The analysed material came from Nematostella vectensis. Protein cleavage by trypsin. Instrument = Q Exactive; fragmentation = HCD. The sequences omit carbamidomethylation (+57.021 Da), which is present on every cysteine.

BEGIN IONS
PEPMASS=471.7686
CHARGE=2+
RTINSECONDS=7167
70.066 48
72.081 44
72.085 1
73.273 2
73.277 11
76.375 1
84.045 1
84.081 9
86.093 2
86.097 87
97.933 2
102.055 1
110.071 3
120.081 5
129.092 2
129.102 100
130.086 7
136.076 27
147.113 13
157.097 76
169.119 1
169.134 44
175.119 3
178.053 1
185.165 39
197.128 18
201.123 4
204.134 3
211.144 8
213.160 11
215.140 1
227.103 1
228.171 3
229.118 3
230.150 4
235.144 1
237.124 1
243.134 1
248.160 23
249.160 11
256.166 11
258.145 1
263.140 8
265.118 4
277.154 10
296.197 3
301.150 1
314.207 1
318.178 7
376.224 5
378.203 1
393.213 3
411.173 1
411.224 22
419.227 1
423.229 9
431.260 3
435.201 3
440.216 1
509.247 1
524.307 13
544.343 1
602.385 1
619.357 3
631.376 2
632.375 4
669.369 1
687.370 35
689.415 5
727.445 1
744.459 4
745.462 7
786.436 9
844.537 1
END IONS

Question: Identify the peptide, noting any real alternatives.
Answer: (carb)-LVYLYTK
How sure: fairly confident
Runners-up: nothing close

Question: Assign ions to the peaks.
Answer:
129.102  a1
86.097  L/I immonium
157.097  b1
72.081  V immonium
687.370  y5
136.076  Y immonium
248.160  y2
411.224  y3
147.113  y1
524.307  y4
256.166  b2
249.160  internal YL-CO
277.154  internal YL
786.436  y6
84.081  K-NH3 immonium
263.140  internal VY
130.086  y1-NH3
376.224  internal VYL
230.150  y2-H2O
265.118  internal YT
228.171  a2
393.213  y3-H2O
440.216  internal YLY
235.144  internal VY-CO
378.203  internal LYT
419.227  b3
237.124  internal YT-CO

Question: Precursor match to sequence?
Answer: Taking 471.7684 as the calculated m/z, the error equals +0.5 ppm.

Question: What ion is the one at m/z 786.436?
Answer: Ion y6 is the peak at m/z 786.436: the last 6 residues (VYLYTK), charge 1+.

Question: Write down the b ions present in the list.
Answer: b1, b2 and b3.

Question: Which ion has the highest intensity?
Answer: Assignment for m/z 129.102: a1, i.e. the first residue (L), charge 1+, minus CO.